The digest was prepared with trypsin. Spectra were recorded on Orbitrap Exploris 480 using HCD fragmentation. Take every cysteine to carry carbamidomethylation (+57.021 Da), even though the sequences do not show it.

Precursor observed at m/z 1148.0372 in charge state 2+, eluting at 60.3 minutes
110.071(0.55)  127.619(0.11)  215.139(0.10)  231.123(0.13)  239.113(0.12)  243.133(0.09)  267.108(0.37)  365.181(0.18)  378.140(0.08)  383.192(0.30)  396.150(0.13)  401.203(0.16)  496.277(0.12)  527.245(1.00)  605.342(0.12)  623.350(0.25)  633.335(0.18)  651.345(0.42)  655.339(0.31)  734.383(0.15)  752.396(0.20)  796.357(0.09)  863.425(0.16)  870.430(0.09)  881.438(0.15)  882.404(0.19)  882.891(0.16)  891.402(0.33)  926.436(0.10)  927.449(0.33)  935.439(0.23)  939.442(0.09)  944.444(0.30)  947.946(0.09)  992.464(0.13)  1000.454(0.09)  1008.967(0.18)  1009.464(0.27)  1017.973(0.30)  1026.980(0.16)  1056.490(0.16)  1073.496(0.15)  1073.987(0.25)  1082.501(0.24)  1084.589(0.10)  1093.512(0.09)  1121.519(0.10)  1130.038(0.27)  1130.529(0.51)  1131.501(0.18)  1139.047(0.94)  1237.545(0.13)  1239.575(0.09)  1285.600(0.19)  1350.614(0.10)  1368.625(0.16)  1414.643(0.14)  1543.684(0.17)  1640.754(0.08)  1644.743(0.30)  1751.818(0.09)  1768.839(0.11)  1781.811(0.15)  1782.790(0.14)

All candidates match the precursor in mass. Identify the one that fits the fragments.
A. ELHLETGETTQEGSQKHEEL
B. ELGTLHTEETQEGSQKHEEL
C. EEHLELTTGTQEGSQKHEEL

The answer is B. Ion types: b and y; matched: 14 for A, 24 for B and 13 for C.

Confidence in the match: 99%
Annotated peaks:
  527.245 y4+
  1139.047 parent-H2O++
  110.071 immonium H
  651.345 b6+
  267.108 internal-HE
  927.449 y8+
  891.402 y15++
  655.339 y5+
  944.444 b17-H2O++
  1644.743 y14+
  1017.973 b18++
  383.192 b4-H2O+
  1009.464 b18-NH3++
  623.350 a6+
  1073.987 b19-NH3++
  1082.501 b19++
  752.396 b7+
  882.404 y15-H2O++
  1285.600 y11+
  633.335 b6-H2O+
  1008.967 b18-H2O++
  1543.684 y13+
  1056.490 y9+
  882.891 y15-NH3++
  1368.625 b12+
  401.203 b4+
  863.425 b8-H2O+
  1026.980 y18++
  881.438 b8+
  1073.496 b19-H2O++
  734.383 b7-H2O+
  1781.811 y15+
  1414.643 y12+
  396.150 internal-HEE
  992.464 b9-H2O+
  496.277 b5-H2O+
  239.113 internal-HT
  1768.839 b16+
  1350.614 b12-H2O+
  215.139 a2+
  947.946 y16++
  870.430 y7+
  1093.512 b10-H2O+
  1751.818 b16-NH3+
  243.133 b2+
  1239.575 b11+
  939.442 y16-NH3++
  378.140 internal-HEE-H2O
  1640.754 b15+